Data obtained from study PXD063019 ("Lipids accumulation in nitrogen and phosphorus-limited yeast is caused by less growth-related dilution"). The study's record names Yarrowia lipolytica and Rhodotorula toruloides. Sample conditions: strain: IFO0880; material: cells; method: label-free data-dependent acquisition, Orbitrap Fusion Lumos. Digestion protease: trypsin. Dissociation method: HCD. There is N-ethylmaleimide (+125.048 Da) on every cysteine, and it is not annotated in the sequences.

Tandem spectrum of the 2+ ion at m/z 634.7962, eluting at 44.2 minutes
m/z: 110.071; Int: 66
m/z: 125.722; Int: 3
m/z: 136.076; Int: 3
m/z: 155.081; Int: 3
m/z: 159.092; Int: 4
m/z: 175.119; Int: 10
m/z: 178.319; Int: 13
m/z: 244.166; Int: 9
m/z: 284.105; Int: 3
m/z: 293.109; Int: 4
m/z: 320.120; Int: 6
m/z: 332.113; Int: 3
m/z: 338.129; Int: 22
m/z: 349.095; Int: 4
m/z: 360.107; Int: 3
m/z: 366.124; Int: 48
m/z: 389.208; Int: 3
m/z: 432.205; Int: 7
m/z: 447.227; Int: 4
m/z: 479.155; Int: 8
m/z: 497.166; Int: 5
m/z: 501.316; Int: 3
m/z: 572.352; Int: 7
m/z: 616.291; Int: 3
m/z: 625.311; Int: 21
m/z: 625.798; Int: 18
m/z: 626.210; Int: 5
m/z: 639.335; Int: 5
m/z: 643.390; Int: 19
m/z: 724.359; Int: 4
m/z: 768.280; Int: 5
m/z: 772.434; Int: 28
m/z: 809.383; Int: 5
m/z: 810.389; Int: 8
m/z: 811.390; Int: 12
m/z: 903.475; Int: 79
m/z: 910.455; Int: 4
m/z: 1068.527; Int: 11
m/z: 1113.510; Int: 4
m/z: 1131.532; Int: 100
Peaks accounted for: 175.119 -> y1 +R, 501.316 -> y4 +LNV, 572.352 -> y5 +A, 643.390 -> y6 +A, 772.434 -> y7 +E, 903.475 -> y8 +M, 1131.532 -> y9 +C, 366.124 -> b2 +HC, 497.166 -> b3 +M, 626.210 -> b4 +E, 768.280 -> b6 +AA, 479.155 -> b3-H2O, 338.129 -> a2, 625.798 -> prec-H2O 2+, 332.113 -> int CM-CO, 360.107 -> int CM, 110.071 -> imm H
Peptide candidates:
#1 HCMEAALNVR | 99%
PTMs: only the fixed ones
Elemental formula: C52H85N17O16S2
Precursor error: -1.8 ppm
Bonds covered: 7 of 9
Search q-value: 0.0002